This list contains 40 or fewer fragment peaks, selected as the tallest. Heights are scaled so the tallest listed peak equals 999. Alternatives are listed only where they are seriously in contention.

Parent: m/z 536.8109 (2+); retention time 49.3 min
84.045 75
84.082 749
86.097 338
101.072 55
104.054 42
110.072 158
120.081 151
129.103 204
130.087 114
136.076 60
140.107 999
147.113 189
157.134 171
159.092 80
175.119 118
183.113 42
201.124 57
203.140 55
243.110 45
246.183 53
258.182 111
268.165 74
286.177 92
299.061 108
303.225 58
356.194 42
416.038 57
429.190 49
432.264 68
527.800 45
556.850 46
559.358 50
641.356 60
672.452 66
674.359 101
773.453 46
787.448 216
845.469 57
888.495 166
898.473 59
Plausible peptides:
#1 K[Propionyl]TINQWVK, 85%
#2 [Propionyl]-KTINQWVK, 5%
Modified residues: propionylation on K1 | Molecular formula: C50H81N13O13 | Calculated monoisotopic mass: 1071.6077 Da | Backbone bonds with an ion: 6 of 7 | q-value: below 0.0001 | Source protein: Leukocyte elastase inhibitor (SERPINB1, P30740) | Precursor neutral mass: 1071.607 Da
Assignments (best match): 84.05 [Imm-Q-NH3] | 84.08 [Imm-K-NH3] | 86.10 [Imm-L/I] | 101.07 [Imm-Q] | 129.10 [y1-H2O] | 130.09 [y1-NH3] | 147.11 [y1] | 157.13 [a1] | 159.09 [Imm-W] | 246.18 [y2] | 258.18 [a2] | 268.17 [b2-H2O] | 286.18 [b2] | 356.19 [INQ internal] | 429.19 [NQW internal] | 432.26 [y3] | 527.80 [precursor-H2O²⁺] | 641.36 [b5] | 674.36 [y5] | 787.45 [y6] | 888.50 [y7]

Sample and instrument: The sample is from Homo sapiens. Sample conditions: strain: U2OS; material: cells (histone gel bands from total extract). The protease used was trypsin. Peptides were fragmented with HCD and the spectra were recorded on Q Exactive HF.